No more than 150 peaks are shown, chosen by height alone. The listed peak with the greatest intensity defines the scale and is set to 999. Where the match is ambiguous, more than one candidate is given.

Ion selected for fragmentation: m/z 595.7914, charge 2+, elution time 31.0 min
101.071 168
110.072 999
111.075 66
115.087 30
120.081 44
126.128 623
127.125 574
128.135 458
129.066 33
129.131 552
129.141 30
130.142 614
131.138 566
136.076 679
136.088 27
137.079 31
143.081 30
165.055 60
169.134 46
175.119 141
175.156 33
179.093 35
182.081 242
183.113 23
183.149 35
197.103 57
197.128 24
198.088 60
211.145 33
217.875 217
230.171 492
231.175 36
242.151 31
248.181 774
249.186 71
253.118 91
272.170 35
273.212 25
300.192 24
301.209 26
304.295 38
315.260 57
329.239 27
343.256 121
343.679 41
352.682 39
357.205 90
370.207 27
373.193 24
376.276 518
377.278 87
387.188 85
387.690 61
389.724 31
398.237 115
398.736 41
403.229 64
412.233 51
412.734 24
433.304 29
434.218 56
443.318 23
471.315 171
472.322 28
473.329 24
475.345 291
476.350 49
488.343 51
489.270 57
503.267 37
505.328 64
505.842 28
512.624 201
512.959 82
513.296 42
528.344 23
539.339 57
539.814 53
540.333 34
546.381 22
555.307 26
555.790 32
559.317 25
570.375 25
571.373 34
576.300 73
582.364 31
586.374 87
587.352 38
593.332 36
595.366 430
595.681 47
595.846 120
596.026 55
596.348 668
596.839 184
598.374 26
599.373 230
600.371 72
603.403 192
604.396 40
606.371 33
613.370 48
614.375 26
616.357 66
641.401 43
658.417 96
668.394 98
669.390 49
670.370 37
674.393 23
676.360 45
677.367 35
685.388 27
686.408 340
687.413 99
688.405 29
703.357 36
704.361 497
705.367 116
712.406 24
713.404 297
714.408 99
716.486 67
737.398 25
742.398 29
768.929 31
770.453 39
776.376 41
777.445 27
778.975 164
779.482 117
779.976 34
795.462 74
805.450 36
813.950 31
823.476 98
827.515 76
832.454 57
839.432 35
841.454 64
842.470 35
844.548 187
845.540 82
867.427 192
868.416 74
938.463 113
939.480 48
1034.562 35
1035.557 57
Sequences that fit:
1. (tmt)-VC(cam)SQYAAY | fairly confident, 85%
2. something else | doubtful, 15%
PTMs: a TMT 6/10/11-plex tag on the N-terminus and carbamidomethylation on C2 | Formula: C50[13C]4H80N11[15N]O16S | Monoisotopic mass: 1189.5640 Da | Matched intensity: 36% | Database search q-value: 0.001 | Taxon: Rattus norvegicus | Measured neutral mass: 1189.568 Da | Order not shown by the fragments: none
Assigned peaks: Imm-Q (101.07); reporter ion (126.13); reporter ion (127.13); reporter ion (128.14); reporter ion (129.13); reporter ion (129.14); reporter ion (130.14); reporter ion (131.14); Imm-Y (136.08); Imm-Y 13C (137.08); y1 (182.08); cleaved tag (230.17); cleaved tag 13C (231.18); y2 (253.12); b1 (329.24); b2 (489.27); b3 (576.30); b4 (704.36); b4 13C (705.37); a5 (839.43); b5 (867.43); b6 (938.46)

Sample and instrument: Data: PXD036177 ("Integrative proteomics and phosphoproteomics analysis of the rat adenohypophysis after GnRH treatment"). The biological source of the sample is Rattus norvegicus. Sample conditions: material: adenohypophysis; multiplexed conditions: negative control and GnRH (gonadorelin) treated. Protease: trypsin. Data were collected with HCD fragmentation on Q Exactive HF.